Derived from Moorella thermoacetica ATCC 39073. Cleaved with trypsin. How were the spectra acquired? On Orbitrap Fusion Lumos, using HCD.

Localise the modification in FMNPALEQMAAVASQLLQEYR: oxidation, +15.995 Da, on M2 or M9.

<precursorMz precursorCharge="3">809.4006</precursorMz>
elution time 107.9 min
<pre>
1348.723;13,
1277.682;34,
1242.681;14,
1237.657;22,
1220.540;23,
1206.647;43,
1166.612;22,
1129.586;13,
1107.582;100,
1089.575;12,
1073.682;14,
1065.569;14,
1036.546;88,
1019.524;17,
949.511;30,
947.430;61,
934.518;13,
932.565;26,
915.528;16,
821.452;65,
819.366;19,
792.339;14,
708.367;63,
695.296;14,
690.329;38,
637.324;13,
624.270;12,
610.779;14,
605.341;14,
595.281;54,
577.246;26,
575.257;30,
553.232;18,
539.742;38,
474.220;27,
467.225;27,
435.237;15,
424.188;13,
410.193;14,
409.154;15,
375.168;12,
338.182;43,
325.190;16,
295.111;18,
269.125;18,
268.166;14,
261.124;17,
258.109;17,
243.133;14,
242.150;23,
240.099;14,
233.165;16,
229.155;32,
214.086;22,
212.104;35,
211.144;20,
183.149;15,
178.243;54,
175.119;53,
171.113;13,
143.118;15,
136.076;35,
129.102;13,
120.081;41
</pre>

It is on M2, making the peptide FM[+15.9949]NPALEQMAAVASQLLQEYR. Take b5 at 577.246, b6 at 690.329 and b8 at 947.430: this evidence fits M2 and not M9.

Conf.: 0.99
Ions assigned: 1107.582 -> y9, 1036.546 -> y8, 821.452 -> y6, 708.367 -> y5, 947.430 -> b8, 595.281 -> y4, 175.119 -> y1, 338.182 -> y2, 1206.647 -> y10, 120.081 -> immonium F, 690.329 -> b6, 212.104 -> int. NP, 136.076 -> immonium Y, 1277.682 -> y11, 949.511 -> y7, 467.225 -> y3, 577.246 -> b5, 1220.540 -> b11, 242.150 -> int. QL, 819.366 -> b7, 295.111 -> b2, 1019.524 -> y8-NH3, 258.109 -> int. EQ, 409.154 -> b3, 143.118 -> int. AV-CO, 240.099 -> int. EQ-H2O, 243.133 -> int. LE, 1348.723 -> y12, 171.113 -> int. AV, 1089.575 -> y9-H2O